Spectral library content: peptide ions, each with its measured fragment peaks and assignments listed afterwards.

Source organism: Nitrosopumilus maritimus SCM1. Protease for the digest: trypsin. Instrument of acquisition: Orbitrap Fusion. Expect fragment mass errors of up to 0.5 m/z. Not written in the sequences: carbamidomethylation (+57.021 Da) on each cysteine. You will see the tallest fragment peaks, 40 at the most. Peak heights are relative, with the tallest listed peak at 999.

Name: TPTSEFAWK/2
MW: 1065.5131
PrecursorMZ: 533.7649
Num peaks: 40
120.13 175 immonium F
129.08 493 y1-H2O
130.08 187
136.04 253
143.10 111
147.12 380 y1
157.13 132
159.08 138 immonium W
171.14 779 a2
199.10 560 b2
200.07 152
229.12 94
300.10 110 b3
333.23 379 y2
474.28 93 y8-H2O++
483.28 999 y8++
483.73 460
484.16 292
494.29 116
524.80 289 precursor-H2O++
525.30 136
551.31 257 y4
605.34 94
680.40 168 y5
681.34 133
705.81 118
706.61 97
767.42 566 y6
768.46 391
791.49 228
792.42 103
854.46 99
868.50 736 y7
868.83 139
869.47 425
870.47 135
878.49 134
938.57 186
965.52 183 y8
1026.50 114
ID confidence: 0.99

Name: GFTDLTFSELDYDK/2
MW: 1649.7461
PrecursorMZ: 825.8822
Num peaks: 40
147.10 54 y1
177.09 360 a2
205.08 224 b2
217.05 117
262.15 125 y2
273.16 55
288.12 68 b3-H2O
306.18 113 b3
312.15 70
330.20 84
364.13 50
403.16 153 b4-H2O
413.26 49
421.24 138 b4
425.26 206 y3
431.25 53
488.32 58
506.37 75 a5
516.29 98 b5-H2O
534.33 75 b5
540.29 217 y4
617.28 91 b6-H2O
635.30 71
653.37 126 y5
654.39 51 y5 isotope
782.41 172 y6 or b7
816.91 47 precursor-H2O++
869.46 559 y7
870.45 135 y7 isotope
1016.53 659 y8
1017.50 243 y8 isotope
1099.51 59 y9-H2O
1117.58 999 y9
1118.56 340 y9 isotope
1230.65 251 y10
1231.74 83 y10 isotope
1345.67 236 y11
1346.73 95 y11 isotope
1446.72 130 y12
1447.67 47 y12 isotope
ID confidence: 0.99